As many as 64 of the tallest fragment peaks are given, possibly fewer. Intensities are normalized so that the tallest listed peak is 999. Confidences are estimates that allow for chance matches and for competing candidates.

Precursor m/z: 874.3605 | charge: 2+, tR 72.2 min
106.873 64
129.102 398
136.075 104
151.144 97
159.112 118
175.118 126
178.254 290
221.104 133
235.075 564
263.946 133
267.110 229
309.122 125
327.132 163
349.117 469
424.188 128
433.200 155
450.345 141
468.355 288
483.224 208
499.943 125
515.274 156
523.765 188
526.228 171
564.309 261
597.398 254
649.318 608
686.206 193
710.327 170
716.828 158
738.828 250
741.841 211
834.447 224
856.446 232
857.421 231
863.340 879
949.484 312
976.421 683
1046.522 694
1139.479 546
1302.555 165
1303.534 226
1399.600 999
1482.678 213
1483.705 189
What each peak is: 175.12 [y1] | 433.20 [y3] | 863.34 [y7] | 976.42 [y8] | 1139.48 [y9] | 1302.56 [y10] | 1399.60 [y11] | 235.08 [b2] | 349.12 [b3] | 424.19 [internal PYY] | 136.08 [imm. Y]
Match: M[Oxidation]SNPYYLGEEDEER (99%)
Monoisotopic mass: 1746.7043 Da
Precursor error: +1.2 ppm
Cleavages seen: 8 of 13
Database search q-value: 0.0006
Neutral mass: 1746.706 Da
Order not shown by the fragments: M1-S2, G8-D11

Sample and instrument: Sample conditions: organism: Saccharomyces cerevisiae. Digestion enzyme: trypsin. Peptide fragmentation: HCD.